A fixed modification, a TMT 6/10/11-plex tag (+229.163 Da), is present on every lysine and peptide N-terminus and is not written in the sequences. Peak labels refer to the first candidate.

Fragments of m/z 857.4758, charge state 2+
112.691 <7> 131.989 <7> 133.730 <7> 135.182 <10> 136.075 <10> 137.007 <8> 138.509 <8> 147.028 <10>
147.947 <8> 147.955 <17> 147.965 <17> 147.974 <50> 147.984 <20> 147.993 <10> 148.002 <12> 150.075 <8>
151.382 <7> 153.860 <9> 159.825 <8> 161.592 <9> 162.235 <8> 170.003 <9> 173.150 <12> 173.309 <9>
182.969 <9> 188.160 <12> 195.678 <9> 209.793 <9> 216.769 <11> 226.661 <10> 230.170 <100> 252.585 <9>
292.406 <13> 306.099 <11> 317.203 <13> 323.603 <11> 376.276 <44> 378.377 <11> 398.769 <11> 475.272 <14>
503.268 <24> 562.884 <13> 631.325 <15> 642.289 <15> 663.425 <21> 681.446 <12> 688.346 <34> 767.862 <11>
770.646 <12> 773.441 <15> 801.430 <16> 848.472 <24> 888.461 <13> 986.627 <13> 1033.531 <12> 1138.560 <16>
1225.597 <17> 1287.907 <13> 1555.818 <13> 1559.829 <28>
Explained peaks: y1 +K at 376.28 | y4 +SSL at 663.43 | b1 +S at 317.20 | b3 +GE at 503.27 | b4 +Q at 631.33 | b5 +G at 688.35 | b6 +L at 801.43 | b7 +S at 888.46 | b9 +YS at 1138.56 | b10 +S at 1225.60 | a3 at 475.27 | a6 at 773.44 | prec-H2O^2 at 848.47 | imm Y at 136.08 | whole tag at 230.17
Ranking: {"SGEQGLSYSSLK": "99%"}
Modifications: only the fixed ones; Elemental formula: C69[13C]8H126N16[15N]2O25; Calculated monoisotopic mass: 1712.9351 Da; Explained intensity: 41%; Bonds covered: 10 of 11; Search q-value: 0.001; Protein: Interleukin-1 receptor accessory protein (IL1RAP, A0A8C0NSV9); Residues: 555-566; Measured neutral mass: 1712.937 Da

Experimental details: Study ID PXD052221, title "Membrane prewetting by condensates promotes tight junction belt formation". Sample from Canis lupus familiaris. Sample details: strain: MDCK-II. The protease used was trypsin. Spectra from Orbitrap Fusion Lumos.